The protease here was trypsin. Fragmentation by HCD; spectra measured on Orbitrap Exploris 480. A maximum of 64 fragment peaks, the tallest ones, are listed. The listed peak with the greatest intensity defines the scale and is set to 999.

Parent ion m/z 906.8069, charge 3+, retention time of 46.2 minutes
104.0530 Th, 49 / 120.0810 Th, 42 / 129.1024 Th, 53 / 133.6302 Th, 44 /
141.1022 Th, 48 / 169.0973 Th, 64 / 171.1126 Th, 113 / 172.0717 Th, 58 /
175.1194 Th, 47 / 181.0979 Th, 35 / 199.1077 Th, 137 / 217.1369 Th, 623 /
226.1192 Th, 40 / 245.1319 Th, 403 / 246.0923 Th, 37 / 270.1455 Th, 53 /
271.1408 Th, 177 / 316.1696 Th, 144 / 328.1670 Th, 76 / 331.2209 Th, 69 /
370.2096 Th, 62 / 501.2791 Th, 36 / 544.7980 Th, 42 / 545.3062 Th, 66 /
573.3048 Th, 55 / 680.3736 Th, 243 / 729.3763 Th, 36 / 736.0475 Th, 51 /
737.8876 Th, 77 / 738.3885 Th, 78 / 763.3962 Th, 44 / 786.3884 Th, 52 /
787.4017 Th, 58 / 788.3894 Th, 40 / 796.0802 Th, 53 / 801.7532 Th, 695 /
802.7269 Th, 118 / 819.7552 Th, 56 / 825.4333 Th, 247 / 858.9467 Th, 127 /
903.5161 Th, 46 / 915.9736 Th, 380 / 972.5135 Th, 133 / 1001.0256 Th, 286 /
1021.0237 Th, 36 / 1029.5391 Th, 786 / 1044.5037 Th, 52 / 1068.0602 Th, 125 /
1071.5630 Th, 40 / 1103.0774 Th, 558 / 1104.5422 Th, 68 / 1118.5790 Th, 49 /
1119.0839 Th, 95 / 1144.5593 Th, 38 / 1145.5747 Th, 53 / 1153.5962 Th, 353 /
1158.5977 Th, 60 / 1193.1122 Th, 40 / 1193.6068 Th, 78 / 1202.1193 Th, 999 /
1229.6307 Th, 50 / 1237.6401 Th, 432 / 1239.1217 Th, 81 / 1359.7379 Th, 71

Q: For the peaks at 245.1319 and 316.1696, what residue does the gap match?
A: Observed difference: 71.0377. Matching residue: alanine (A). Residue mass: 71.0371.

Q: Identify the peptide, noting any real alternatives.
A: MIAPTFGGINLEDISAPAAFEIERR [confident, 99%]

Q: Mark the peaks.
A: 104.0530 -> imm(M) | 120.0810 -> imm(F) | 141.1022 -> internal AP-CO | 169.0973 -> internal AP | 171.1126 -> internal GI | 175.1194 -> y1 | 181.0979 -> internal PT-H2O | 199.1077 -> internal PT | 217.1369 -> a2 | 245.1319 -> b2 | 270.1455 -> internal APT | 316.1696 -> b3 | 331.2209 -> y2 | 544.7980 -> y9 2+ | 573.3048 -> internal PTFGGI | 680.3736 -> y12 2+ | 729.3763 -> y13-NH3 2+ | 737.8876 -> y13 2+ | 738.3885 -> y13 2+ M+1 | 801.7532 -> y22 3+ | 825.4333 -> y23 3+ | 858.9467 -> y15 2+ | 915.9736 -> y16 2+ | 972.5135 -> y17 2+ | 1001.0256 -> y18 2+ | 1021.0237 -> y19-NH3 2+ | 1029.5391 -> y19 2+ | 1071.5630 -> y9-NH3 | 1103.0774 -> y20 2+ | 1153.5962 -> y21 2+ | 1193.1122 -> y22-H2O 2+ | 1193.6068 -> y22-NH3 2+ | 1202.1193 -> y22 2+ | 1229.6307 -> y11-NH3 | 1237.6401 -> y23 2+ | 1359.7379 -> y12